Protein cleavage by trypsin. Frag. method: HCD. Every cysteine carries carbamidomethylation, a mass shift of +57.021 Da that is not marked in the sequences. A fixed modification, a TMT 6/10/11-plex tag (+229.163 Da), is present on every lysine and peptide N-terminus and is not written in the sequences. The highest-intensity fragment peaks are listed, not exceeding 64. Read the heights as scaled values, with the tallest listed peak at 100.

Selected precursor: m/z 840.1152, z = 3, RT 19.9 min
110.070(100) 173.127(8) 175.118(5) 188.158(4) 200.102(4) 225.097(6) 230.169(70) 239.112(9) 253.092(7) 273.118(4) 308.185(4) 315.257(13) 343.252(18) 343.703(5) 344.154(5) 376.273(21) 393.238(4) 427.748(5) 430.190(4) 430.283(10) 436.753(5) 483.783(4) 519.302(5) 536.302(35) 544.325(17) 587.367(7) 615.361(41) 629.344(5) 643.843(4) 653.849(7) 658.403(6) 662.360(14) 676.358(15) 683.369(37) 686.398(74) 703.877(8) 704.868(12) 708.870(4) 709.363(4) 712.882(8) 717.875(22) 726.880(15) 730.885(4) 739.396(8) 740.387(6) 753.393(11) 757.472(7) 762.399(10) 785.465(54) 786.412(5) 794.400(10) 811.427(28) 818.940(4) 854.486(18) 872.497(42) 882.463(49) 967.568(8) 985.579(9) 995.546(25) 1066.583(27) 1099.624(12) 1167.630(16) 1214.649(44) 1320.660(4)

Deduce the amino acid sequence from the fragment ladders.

The precursor m/z of 840.1152 at charge 3+ translates to a neutral mass of 2517.324 Da.

y ions read from the C-terminal end; the starting point is water plus a proton (19.018):
y1 376.273: +357.255 = K(+229.16)
y2 536.302: +160.029 = C(+57.02)
y3 683.369: +147.067 = F
y4 811.427: +128.058 = Q
y5 882.463: +71.036 = A
y6 995.546: +113.083 = L/I
y7 1066.583: +71.037 = A
y8 1167.630: +101.047 = T
Intact peptide (MH+) less the final y ion: 1350.70 = a stretch that the mass alone does not identify

Reading the b ions from the N-terminus, with a proton (1.007) as the start:
b1 343.252: +342.245 = L/I with the terminal +229.16
b2 430.283: +87.031 = S
b3 544.325: +114.042 = N
b4 615.361: +71.036 = A
b5 686.398: +71.037 = A
b6 785.465: +99.067 = V
b7 872.497: +87.032 = S
b8 985.579: +113.082 = L/I
b9 1099.624: +114.045 = N
b10 1214.649: +115.025 = D

Across the two ladders, b 1214.649 to the complement of y 1167.630: 137.06 = H

Matched to ISNAAVSINDHTALAQFCK, 2517.342 Da calc. The mass differences alone cannot distinguish L from I.

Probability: 99%
Peak assignments:
y1 376.273
y2 536.302
y3 683.369
y4 811.427
y5 882.463
y6 995.546
y7 1066.583
y8 1167.630
b1 343.252
b2 430.283
b3 544.325
b4 615.361
b5 686.398
b6 785.465
b7 872.497
b8 985.579
b9 1099.624
b10 1214.649
b11(2+) 676.358
b12(2+) 726.880
b13(2+) 762.399
b14(2+) 818.940
y4-NH3 794.400
y9-H2O(2+) 643.843
b7-H2O 854.486
b8-H2O 967.568
b12-H2O(2+) 717.875
b13-H2O(2+) 753.393
a1 315.257
a4 587.367
a5 658.403
a6 757.472
AQ internal 200.102
DH-CO internal 225.097
HT internal 239.112
DH internal 253.092
SNA internal 273.118
SNAA internal 344.154
SIND internal 430.190
Imm-H 110.070
cleaved tag 230.169